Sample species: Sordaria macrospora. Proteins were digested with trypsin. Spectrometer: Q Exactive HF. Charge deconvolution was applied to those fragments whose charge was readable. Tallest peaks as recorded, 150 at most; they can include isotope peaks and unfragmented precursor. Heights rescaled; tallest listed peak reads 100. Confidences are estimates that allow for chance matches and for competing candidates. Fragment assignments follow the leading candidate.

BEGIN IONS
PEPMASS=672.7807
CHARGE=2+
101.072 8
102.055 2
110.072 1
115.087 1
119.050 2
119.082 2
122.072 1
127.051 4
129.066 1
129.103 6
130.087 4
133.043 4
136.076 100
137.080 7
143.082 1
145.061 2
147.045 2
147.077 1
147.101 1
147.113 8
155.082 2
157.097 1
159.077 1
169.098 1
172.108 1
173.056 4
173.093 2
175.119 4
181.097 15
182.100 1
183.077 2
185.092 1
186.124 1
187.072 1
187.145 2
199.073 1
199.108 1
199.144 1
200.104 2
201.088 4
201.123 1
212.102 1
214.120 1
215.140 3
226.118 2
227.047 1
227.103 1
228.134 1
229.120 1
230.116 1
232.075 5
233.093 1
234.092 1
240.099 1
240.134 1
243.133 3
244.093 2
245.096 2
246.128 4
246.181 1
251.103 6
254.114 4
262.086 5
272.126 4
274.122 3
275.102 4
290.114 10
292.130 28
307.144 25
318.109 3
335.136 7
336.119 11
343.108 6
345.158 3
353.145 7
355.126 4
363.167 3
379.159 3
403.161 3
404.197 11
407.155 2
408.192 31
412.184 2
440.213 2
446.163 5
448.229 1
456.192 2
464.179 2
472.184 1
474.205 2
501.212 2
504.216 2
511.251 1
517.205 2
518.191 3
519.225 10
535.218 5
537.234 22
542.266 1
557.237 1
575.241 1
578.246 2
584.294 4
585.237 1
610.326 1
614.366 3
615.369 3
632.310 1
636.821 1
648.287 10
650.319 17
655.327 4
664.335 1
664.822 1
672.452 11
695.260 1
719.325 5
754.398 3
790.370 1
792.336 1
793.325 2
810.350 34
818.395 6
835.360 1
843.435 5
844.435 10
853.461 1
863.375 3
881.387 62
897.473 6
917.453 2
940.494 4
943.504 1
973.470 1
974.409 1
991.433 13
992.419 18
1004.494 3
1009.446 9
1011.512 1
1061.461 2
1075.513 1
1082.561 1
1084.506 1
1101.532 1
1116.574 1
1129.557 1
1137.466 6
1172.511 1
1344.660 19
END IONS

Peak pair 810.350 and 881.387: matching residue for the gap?
gap=71.037; residue=alanine (A); residue mass=71.037

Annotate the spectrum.
101.072 = imm Q, 102.055 = imm E, 129.103 = y1-H2O, 130.087 = y1-NH3, 133.043 = imm C(cam), 136.076 = imm Y, 137.080 = imm Y iso1, 145.061 = a2, 147.113 = y1, 172.108 = int. QA-CO, 173.056 = b2, 200.104 = int. QA, 215.140 = int. IE-CO, 232.075 = int. AC(cam), 234.092 = int. TC(cam)-CO, 243.133 = int. IE, 246.128 = int. C(cam)I-CO, 262.086 = int. TC(cam), 274.122 = int. C(cam)I, 290.114 = y2-NH3, 292.130 = int. YQ, 307.144 = y2, 318.109 = b3-H2O, 336.119 = b3, 345.158 = int. AC(cam)I, 363.167 = int. YQA, 407.155 = int. DYQ, 408.192 = y3, 464.179 = b4, 474.205 = int. AC(cam)IE, 504.216 = int. C(cam)IET, 517.205 = b5-H2O, 518.191 = b5-NH3, 519.225 = y4-H2O, 535.218 = b5, 537.234 = y4, 578.246 = y9-NH3++, 632.310 = y5-H2O, 650.319 = y5, 792.336 = y6-H2O, 793.325 = y6-NH3, 810.350 = y6, 863.375 = y7-H2O, 881.387 = y7, 991.433 = y8-H2O, 992.419 = y8-NH3, 1009.446 = y8, 1172.511 = y9

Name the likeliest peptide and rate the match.
GDYQAC(cam)IETC(cam)K (prob. 0.99)

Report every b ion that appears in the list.
b2, b3, b4 and b5.

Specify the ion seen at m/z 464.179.
The ion b4 gives the peak at m/z 464.179; it corresponds to the first 4 residues (GDYQ), charge 1+.

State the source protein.
STI1 domain-containing protein (SMACR_01394, A0A8S8ZUE7), residues 297 to 307.